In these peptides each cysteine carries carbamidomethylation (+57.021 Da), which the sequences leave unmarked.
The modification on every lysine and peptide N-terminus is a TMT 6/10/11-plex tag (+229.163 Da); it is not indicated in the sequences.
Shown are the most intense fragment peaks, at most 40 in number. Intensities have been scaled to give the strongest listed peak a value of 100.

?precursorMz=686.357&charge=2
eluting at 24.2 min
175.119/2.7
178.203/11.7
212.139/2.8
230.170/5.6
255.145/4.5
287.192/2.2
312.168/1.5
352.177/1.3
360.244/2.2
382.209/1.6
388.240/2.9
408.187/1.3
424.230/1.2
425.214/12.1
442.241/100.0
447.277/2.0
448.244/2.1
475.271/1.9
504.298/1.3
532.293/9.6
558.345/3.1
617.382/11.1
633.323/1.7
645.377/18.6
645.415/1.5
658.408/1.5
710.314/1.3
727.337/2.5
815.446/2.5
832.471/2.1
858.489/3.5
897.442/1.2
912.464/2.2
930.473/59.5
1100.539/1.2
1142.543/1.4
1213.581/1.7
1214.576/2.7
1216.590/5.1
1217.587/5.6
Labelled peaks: y1 at 175.119, intact tag at 230.170, y2-NH3 at 255.145, b1 at 287.192, y3-NH3 at 312.168, a2 at 360.244, b2 at 388.240, y4-H2O at 424.230, y4-NH3 at 425.214, y4 at 442.241, a3 at 447.277, b3 at 475.271, a4 at 504.298, b4 at 532.293, a5 at 617.382, b5 at 645.377, y7-NH3 at 710.314, y7 at 727.337, b7 at 815.446, y9 at 897.442, b8-H2O at 912.464, b8 at 930.473, b10 at 1100.539
Call: GTSGLP(+15.99)GDP(+15.99)GPR, more likely than not, 75%

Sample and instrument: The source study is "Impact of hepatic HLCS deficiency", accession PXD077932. The sample was prepared from Mus musculus. Recorded for this sample: run type: fraction series; material: liver; genotype: Hlcs floxed; time: 24 h fasted; tmt mix: eGFP-injected control and iCre-injected Hlcs liver knockout; fraction: 7. Proteins were proteolysed with trypsin. Instrument = Orbitrap Fusion Lumos; fragmentation = HCD.